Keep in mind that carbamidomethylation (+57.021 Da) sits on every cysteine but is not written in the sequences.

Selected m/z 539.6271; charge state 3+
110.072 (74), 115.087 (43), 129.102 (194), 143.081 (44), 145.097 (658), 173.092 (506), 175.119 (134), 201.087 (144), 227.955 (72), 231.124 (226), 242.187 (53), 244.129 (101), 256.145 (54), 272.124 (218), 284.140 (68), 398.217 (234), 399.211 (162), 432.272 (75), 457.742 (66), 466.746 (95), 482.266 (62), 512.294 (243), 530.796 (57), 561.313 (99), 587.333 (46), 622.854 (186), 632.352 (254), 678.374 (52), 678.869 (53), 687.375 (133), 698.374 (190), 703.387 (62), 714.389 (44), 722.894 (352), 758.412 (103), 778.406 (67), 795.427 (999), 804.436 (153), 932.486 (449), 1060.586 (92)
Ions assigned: 175.119 -> y1 +R, 399.211 -> y3 +SH, 512.294 -> y4 +I, 698.374 -> y5 +W, 795.427 -> y6 +P, 398.217 -> y6 2+, 932.486 -> y7 +H, 466.746 -> y7 2+, 1060.586 -> y8 +K, 530.796 -> y8 2+, 587.333 -> y9 2+ +L, 622.854 -> y10 2+ +A, 687.375 -> y11 2+ +E, 722.894 -> y12 2+ +A, 482.266 -> y12 3+, 758.412 -> y13 2+ +A, 173.092 -> b2 +TA, 244.129 -> b3 +A, 778.406 -> y6-NH3, 457.742 -> y7-H2O 2+, 678.374 -> y11-H2O 2+, 678.869 -> y11-NH3 2+, 804.436 -> b8-H2O, 145.097 -> a2, 115.087 -> internal AA-CO, 143.081 -> internal AA, 201.087 -> internal AE, 242.187 -> internal LK, 256.145 -> internal PW-CO, 272.124 -> internal AAE, 284.140 -> internal PW, 110.072 -> imm. H
Match: TAAEALKHPWISHR
Estimated confidence: 0.99
Other candidates: none
Theoretical neutral mass: 1615.8583 Da; Intensity explained: 85%; Bond coverage: 12 of 13; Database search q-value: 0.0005; Stretches of unproven order: S12-H13

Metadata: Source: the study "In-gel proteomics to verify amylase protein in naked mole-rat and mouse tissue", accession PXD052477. Organisms in this study: Mus musculus and Heterocephalus glaber. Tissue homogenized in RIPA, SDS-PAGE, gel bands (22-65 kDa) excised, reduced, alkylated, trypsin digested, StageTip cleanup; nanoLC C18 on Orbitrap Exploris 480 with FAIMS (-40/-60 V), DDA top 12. Sample details: extract: in-gel tryptic digest. Proteolysis: trypsin. The instrument in this experiment was Orbitrap Exploris 480; ions were fragmented by HCD.